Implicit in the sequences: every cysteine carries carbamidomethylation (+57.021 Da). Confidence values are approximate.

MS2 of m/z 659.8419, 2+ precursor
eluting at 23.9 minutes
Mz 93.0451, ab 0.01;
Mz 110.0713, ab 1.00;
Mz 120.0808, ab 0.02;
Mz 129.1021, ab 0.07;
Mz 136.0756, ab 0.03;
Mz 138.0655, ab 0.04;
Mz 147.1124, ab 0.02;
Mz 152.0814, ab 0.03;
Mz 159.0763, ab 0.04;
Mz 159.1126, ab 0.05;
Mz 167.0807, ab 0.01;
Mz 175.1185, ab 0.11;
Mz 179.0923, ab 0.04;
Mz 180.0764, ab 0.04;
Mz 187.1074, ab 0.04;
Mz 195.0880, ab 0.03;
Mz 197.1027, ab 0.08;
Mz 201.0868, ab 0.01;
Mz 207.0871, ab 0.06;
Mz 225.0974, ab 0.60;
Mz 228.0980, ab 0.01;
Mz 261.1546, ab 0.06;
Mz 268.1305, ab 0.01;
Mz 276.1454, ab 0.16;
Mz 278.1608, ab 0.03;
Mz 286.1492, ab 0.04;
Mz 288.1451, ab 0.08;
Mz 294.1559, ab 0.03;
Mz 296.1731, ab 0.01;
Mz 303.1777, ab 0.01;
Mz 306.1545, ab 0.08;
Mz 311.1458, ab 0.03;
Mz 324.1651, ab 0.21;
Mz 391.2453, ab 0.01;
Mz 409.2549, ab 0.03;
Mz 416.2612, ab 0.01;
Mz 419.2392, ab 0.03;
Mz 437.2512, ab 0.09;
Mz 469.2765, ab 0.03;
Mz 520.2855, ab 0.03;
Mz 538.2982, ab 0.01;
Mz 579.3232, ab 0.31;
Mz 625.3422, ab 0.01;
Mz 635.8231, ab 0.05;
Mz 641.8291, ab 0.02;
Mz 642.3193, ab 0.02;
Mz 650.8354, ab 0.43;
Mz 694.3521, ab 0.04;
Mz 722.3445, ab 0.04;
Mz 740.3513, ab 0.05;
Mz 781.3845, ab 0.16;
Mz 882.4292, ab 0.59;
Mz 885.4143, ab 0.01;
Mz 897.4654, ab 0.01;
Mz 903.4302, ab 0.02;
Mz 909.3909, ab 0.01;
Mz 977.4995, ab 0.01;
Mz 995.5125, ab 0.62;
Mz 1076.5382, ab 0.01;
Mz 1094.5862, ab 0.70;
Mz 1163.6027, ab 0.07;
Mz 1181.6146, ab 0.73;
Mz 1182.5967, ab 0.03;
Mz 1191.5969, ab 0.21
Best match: HSVITSDYIQR, very high, 99%
Modified residues: none | Precursor mass error: +1.2 ppm | Cleavages seen: 10 of 10 | Observed mass: 1317.669 Da | Stretches of unproven order: none
Explained peaks: y1+ at 175.12, y2+ at 303.18, y3+ at 416.26, y4+ at 579.32, y5+ at 694.35, y6+ at 781.38, y7+ at 882.43, y8+ at 995.51, y9+ at 1094.59, y10+ at 1181.61, b2+ at 225.10, b3+ at 324.17, b4+ at 437.25, b5+ at 538.30, b7+ at 740.35, b8+ at 903.43, y2-NH3+ at 286.15, y8-H2O+ at 977.50, y10-H2O+ at 1163.60, b2-H2O+ at 207.09, b3-H2O+ at 306.15, b4-H2O+ at 419.24, b5-H2O+ at 520.29, b7-H2O+ at 722.34, b8-H2O+ at 885.41, a2+ at 197.10, a3+ at 296.17, a4+ at 409.25, parent-H2O++ at 650.84, internal-SV-CO at 159.11, internal-SV at 187.11, imm(H) at 110.07, imm(Y) at 136.08

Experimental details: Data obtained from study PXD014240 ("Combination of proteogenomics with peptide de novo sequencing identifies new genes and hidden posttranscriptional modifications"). Sample source (organism): Sordaria macrospora. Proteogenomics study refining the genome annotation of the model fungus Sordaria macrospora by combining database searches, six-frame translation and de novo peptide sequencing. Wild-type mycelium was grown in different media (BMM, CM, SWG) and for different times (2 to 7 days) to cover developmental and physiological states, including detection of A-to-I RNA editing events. The digest was prepared with trypsin.